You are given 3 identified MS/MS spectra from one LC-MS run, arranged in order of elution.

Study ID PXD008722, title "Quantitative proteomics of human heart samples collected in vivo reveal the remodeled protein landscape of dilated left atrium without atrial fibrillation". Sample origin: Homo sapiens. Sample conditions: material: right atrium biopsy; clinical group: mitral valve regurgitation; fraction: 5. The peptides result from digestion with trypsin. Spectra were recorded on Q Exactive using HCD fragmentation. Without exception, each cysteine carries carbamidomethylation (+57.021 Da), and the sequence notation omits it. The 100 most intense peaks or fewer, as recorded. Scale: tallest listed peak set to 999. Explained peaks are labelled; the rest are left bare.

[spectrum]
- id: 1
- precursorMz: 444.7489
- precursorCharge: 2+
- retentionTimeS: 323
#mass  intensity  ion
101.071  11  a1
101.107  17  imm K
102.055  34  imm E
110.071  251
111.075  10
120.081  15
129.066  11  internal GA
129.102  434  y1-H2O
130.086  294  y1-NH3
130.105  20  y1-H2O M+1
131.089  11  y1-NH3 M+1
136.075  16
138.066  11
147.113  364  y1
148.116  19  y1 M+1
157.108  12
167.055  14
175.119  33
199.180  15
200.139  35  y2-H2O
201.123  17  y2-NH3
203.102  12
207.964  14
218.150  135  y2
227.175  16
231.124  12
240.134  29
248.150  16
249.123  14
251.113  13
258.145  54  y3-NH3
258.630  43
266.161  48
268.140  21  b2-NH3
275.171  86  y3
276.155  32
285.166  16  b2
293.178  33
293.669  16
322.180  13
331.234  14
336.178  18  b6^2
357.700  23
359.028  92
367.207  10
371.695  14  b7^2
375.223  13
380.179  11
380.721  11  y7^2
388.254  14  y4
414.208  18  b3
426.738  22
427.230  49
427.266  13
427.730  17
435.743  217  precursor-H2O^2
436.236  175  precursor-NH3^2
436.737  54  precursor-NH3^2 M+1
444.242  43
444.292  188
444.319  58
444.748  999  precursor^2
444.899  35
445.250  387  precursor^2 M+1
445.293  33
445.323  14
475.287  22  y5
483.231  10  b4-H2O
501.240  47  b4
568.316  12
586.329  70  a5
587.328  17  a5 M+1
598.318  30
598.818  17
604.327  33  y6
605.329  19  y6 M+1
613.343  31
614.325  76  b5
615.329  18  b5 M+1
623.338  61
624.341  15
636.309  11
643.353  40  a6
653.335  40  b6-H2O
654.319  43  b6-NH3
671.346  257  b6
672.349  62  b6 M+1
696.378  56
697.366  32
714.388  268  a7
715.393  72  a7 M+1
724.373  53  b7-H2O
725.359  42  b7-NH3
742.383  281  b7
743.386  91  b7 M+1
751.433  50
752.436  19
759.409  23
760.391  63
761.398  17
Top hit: QRESLGAK (0.99)
Modified residues: none
Elemental formula: C36H65N13O13
Organism: Homo sapiens

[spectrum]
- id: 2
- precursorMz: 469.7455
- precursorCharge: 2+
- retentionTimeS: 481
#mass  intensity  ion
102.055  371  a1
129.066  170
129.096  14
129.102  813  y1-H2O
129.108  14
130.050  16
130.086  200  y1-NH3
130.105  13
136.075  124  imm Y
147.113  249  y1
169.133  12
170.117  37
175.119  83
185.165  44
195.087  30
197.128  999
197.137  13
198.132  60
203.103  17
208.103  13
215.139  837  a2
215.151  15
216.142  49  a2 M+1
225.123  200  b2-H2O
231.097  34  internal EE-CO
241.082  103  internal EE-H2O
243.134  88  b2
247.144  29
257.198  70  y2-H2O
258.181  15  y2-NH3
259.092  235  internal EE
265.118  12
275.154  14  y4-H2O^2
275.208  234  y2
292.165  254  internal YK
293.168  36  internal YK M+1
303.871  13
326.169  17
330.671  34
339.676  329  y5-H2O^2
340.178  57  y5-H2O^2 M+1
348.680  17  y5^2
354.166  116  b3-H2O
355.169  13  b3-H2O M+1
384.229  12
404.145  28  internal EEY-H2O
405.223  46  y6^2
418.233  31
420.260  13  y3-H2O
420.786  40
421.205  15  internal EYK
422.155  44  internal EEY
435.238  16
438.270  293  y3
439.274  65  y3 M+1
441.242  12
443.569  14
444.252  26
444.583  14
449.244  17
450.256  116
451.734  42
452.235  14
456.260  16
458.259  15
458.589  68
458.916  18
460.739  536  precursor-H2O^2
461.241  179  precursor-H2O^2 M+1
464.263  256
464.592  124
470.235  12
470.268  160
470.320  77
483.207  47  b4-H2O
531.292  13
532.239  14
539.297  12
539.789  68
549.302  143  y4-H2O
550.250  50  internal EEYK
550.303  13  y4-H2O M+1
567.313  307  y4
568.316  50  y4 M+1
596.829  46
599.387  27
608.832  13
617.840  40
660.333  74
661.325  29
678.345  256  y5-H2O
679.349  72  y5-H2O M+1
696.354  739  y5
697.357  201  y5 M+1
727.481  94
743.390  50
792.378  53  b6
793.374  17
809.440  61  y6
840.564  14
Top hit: EIEEYKK (0.90); alternatively ELEEYKK (0.10)
The sequence fits with Ile and with Leu.
Modified residues: none
Elemental formula: C42H67N9O15

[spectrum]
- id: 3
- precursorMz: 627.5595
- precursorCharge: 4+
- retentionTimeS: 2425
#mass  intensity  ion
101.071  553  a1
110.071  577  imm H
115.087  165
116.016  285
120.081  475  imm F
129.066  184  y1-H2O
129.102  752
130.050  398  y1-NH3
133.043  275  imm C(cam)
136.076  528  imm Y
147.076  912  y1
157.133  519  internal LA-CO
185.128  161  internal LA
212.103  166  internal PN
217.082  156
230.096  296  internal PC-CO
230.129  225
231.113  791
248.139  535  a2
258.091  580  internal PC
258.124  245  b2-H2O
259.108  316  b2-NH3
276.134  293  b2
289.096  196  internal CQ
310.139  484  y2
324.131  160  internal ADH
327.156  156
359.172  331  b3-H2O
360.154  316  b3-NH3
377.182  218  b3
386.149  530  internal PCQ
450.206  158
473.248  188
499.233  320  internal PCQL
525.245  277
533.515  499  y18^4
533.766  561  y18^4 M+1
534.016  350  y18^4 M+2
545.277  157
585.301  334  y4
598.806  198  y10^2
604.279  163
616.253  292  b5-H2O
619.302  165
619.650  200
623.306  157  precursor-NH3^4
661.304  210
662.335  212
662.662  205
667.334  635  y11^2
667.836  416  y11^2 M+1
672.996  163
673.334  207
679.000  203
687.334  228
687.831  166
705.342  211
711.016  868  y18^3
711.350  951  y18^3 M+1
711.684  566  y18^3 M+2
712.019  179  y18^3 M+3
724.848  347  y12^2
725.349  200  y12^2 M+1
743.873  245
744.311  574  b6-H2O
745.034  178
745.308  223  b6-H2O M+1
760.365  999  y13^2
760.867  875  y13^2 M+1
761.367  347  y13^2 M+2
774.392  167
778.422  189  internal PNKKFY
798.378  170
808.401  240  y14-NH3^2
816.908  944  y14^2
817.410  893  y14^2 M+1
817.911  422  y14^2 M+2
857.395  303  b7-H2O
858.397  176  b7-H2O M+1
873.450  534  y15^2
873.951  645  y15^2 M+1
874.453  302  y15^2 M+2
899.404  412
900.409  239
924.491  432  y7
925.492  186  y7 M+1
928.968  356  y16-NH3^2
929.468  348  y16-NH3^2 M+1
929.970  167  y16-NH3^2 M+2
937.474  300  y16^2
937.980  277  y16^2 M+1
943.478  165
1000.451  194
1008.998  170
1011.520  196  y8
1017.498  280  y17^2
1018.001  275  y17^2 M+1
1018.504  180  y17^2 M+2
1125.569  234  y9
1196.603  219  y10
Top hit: QFTPCQLLADHANSPNKKFYQ (0.99)
Modified residues: only the fixed ones
Elemental formula: C112H167N31O33S
Organism: Homo sapiens